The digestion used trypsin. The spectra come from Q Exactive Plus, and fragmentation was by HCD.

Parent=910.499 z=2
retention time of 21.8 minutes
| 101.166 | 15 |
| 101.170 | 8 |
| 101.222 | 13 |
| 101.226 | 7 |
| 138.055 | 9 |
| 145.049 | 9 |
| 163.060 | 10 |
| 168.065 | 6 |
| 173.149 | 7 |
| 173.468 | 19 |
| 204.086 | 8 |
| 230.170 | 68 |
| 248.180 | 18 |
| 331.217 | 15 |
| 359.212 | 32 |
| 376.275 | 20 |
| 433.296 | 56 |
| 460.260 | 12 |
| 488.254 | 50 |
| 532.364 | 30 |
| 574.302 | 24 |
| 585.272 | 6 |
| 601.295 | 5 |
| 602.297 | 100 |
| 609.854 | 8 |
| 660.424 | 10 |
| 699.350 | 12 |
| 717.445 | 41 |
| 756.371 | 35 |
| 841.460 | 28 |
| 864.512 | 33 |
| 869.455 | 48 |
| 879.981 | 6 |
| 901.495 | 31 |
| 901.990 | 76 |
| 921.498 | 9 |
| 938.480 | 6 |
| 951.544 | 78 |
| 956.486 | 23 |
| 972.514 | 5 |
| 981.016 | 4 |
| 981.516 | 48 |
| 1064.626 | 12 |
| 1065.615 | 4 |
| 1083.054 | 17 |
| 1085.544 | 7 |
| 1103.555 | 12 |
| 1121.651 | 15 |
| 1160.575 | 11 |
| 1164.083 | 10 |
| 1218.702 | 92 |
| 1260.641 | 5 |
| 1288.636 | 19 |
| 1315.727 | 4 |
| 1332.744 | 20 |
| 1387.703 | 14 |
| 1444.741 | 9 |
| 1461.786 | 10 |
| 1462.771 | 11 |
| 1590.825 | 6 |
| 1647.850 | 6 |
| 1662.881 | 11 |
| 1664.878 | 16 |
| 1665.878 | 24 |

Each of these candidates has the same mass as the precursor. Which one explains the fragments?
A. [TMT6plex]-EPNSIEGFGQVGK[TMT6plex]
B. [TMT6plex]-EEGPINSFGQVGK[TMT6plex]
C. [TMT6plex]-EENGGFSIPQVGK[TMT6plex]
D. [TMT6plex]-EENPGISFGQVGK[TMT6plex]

D.

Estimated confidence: 0.99
Fragment annotation: 376.275 -> y1, 433.296 -> y2, 532.364 -> y3, 660.424 -> y4, 717.445 -> y5, 864.512 -> y6, 951.544 -> y7, 1064.626 -> y8, 1121.651 -> y9, 1218.702 -> y10, 609.854 -> y10^2, 1332.744 -> y11, 1461.786 -> y12, 359.212 -> b1, 488.254 -> b2, 602.297 -> b3, 699.350 -> b4, 756.371 -> b5, 869.455 -> b6, 956.486 -> b7, 1103.555 -> b8, 1160.575 -> b9, 1288.636 -> b10, 1387.703 -> b11, 1315.727 -> y11-NH3, 585.272 -> b3-NH3, 938.480 -> b7-H2O, 1085.544 -> b8-H2O, 331.217 -> a1, 460.260 -> a2, 574.302 -> a3, 841.460 -> a6, 1260.641 -> a10, 901.495 -> precursor-H2O^2, 901.990 -> precursor-NH3^2, 230.170 -> tag ion